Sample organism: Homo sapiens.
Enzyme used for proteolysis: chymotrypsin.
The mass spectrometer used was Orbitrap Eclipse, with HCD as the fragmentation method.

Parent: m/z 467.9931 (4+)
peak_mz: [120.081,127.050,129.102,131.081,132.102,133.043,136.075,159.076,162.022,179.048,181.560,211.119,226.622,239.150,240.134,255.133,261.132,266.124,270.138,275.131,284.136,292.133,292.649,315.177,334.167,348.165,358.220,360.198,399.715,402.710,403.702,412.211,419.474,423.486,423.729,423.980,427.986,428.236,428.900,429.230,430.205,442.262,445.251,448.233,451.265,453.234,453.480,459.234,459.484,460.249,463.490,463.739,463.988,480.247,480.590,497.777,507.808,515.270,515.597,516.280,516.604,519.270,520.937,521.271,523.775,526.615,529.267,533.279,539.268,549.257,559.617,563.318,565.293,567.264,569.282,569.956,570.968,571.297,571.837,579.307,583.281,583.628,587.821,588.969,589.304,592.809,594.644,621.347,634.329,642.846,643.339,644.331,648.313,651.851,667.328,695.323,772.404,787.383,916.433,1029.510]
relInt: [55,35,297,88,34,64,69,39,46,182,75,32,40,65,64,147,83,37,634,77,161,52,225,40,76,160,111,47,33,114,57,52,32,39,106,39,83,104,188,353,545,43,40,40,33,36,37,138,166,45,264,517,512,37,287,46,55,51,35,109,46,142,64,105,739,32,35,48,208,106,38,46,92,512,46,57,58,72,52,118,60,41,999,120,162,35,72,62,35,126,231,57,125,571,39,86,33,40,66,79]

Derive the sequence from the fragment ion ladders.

Taking the precursor at m/z 467.9931 with its charge of 4+, we get a neutral mass of 1867.943 Da.

y series from the C-terminal end, starting value H2O + H+ (19.018):
y1 179.048: +160.030 = C(+57.02)
y2 292.133: +113.085 = L/I
y3 448.233: +156.100 = R
y4 519.270: +71.037 = A
y5 648.313: +129.043 = E
From the last y ion up to MH+: 1220.64 = a gap, left open

b series, read from the N-terminus, starting from a proton (1.007):
b2 159.076: +158.069 = a gap (could be A + S, or G + T, in either order)
b3 315.177: +156.101 = R
b4 430.205: +115.028 = D
b5 567.264: +137.059 = H
b6 695.323: +128.059 = Q

Joining the ladders at b 695.323 and y 648.313: 526.32 = a gap, left open

Sequence with mass gaps: {158.069}RDHQ{526.32}EARLC(+57.02). L = Leu or Ile.

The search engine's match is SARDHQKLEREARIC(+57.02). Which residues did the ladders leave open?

The gap of 158.069 is SA, calculated 158.069.
The gap of 526.32 is KLER, calculated 526.323.
Its calculated mass is 1867.944 Da, and the precursor gives 1867.943.

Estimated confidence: secure, 99%
Ion assignments: 131.081: a2; 133.043: immonium C(cam); 159.076: b2; 179.048: y1; 266.124: internal HQ; 275.131: b5-H2O^2+; 284.136: b5^2+; 292.133: y2; 315.177: b3; 348.165: b6^2+; 402.710: y6^2+; 403.702: b7-NH3^2+; 412.211: b7^2+; 430.205: b4; 448.233: y3; 463.490: p-H2O^4+; 463.739: p-NH3^4+; 463.988: p-NH3^4+ M+1; 480.590: y11^3+; 519.270: y4; 523.775: y8^2+; 526.615: b13^3+; 533.279: b9^2+; 539.268: a5; 549.257: b5-H2O; 567.264: b5; 570.968: y13^3+; 571.297: y13^3+ M+1; 579.307: y9-NH3^2+; 587.821: y9^2+; 594.644: y14^3+; 642.846: y10-H2O^2+; 643.339: y10-NH3^2+; 648.313: y5; 651.851: y10^2+; 667.328: b11-NH3^2+; 695.323: b6; 787.383: y6-NH3; 916.433: y7-NH3; 1029.510: y8-NH3